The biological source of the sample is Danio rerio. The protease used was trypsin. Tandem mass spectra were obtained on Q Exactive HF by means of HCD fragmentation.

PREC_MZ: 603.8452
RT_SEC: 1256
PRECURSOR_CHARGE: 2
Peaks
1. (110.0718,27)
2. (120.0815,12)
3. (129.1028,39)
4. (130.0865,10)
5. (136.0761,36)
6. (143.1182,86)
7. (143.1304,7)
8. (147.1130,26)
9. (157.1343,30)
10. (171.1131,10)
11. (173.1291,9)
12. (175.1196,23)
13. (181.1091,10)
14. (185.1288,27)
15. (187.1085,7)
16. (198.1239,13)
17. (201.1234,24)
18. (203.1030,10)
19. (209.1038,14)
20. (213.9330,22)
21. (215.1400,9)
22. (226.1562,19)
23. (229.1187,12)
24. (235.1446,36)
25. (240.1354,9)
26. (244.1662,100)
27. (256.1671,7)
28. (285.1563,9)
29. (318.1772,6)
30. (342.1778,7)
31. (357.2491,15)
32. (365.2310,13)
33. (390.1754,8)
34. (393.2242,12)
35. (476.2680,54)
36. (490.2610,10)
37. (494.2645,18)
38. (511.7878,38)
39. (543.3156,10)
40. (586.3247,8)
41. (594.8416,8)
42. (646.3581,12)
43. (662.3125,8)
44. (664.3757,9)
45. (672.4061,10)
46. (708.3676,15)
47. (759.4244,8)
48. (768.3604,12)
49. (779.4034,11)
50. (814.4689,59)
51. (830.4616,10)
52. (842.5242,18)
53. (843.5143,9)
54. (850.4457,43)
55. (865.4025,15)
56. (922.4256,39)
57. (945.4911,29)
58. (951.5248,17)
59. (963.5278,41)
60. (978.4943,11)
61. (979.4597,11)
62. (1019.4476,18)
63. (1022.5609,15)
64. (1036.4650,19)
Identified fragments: {"110.0718": "immonium H", "129.1028": "y1-18", "130.0865": "y1-17", "143.1182": "int. IG-28", "147.1130": "y1", "157.1343": "a2", "171.1131": "int. IG", "181.1091": "int. AH-28", "185.1288": "b2", "209.1038": "int. AH", "215.1400": "int. TI", "226.1562": "y2-18", "244.1662": "y2", "256.1671": "b3", "357.2491": "y3", "365.2310": "a4", "393.2242": "b4", "476.2680": "y9^2+", "511.7878": "y10^2+", "543.3156": "y5", "594.8416": "precursor-18^2+", "646.3581": "b7-18", "664.3757": "b7", "814.4689": "y8", "850.4457": "b9", "951.5248": "y9", "963.5278": "b10", "1022.5609": "y10"}
Top hit: AIAHGTIGELPK
Assignment confidence: 99%
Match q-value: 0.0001 | Source protein: Neutral ceramidase (asah2, Q5W7F1) | Residues: 575-586 | Species: Danio rerio | Neutral mass: 1205.676 Da | Residues whose order the peaks leave open: A1-I2, G5-I7, G8-E9